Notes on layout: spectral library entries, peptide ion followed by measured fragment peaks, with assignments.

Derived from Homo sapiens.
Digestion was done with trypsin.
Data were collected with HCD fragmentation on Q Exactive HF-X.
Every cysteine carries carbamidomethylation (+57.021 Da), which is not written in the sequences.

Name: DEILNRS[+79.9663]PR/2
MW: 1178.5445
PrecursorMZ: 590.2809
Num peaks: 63
201.0876 1
217.0823 5 a2
217.1568 1
227.0664 1 b2-H2O
245.0772 14 b2
254.1615 1 y2-H2O
255.1450 2 y2-NH3
261.1659 1
272.1720 52 y2
278.1921 8
341.1926 2 y3-H3PO4
347.2137 1
356.1090 1
358.1610 5 b3
362.7151 1 y6-H3PO4(2+)
374.1199 2
419.2567 7 y7-H3PO4(2+)
448.2989 2
449.2851 2
468.2393 1 y7(2+)
474.2984 1
474.7718 2
475.2769 3
480.2686 1
483.7785 16 y8-H3PO4(2+)
492.3090 13
492.7875 2
493.2984 2
497.7747 3
503.3427 1
510.3190 1
510.7867 2
523.7714 1
532.2871 4
532.7808 9
541.2921 100 p-H3PO4(2+)
546.3051 2
550.2971 17
562.3790 1
566.3411 1
573.2769 2
581.7701 1 p-NH3(2+)
594.3121 4
611.3374 2 y5-H3PO4
611.8334 2
675.4263 1
693.4368 2
695.3849 2
707.3968 6
709.3071 2 y5
724.4257 3 y6-H3PO4
725.4185 2
741.3894 2 b6
782.4172 1
793.3848 2
810.4118 31 b7-H3PO4
820.4815 2
822.3954 2 y6
828.4244 2
880.3904 2 a7
907.4648 2 b8-H3PO4
908.3836 4 b7
925.4742 1
Confidence in the match: very high, 99%

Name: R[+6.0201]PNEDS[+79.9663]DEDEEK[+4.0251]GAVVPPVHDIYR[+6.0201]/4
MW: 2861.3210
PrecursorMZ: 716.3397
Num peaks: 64
228.1347 14 internal GAV
260.1818 29 b2
294.1813 6 internal VPP
355.1904 34 y5(2+)
360.2552 7 internal K[+4.0251]GAV
383.9370 10
388.1840 26
397.5147 17
420.5346 49
429.8663 55
448.3061 6
453.2550 14 y7(2+)
457.2865 12 y3
459.3251 9
462.2164 35
494.5675 12
498.2962 7
501.7776 100 y8(2+)
546.8290 11
572.3157 23 y4
577.9207 8
581.7725 6
595.3444 8
595.7679 76
618.3019 6 b5
630.2974 16
637.9206 9
644.2932 42
673.4233 17
687.3353 7
687.5913 8
691.8452 28 p-H3PO4(4+)
692.0941 41 p-H3PO4(4+) iso1
692.3436 29 y5-NH3
692.8255 26
709.3755 38 y5
712.0825 6 p-NH3(4+)
782.8413 10 b14-H3PO4(2+)
802.3334 6 b7-H3PO4
808.4437 15 y6
818.3879 5
831.8310 10 b14(2+)
832.3593 20
867.9011 5
868.3992 6 y22(3+)
872.8907 5
881.3639 18 b15(2+)
881.8897 28
882.4069 13
898.5406 18
899.5566 6
905.4945 51 y7
930.9014 17 b16(2+)
995.5845 43
1002.5486 51 y8
1046.4099 10 b9-H3PO4
1092.6377 37
1144.3992 6 b9
1175.4449 8 b10-H3PO4
1189.6886 22
1273.4419 6 b10
1304.4996 16 b11-H3PO4
1402.4829 11 b11
1403.4652 6
Confidence in the match: very high, 99%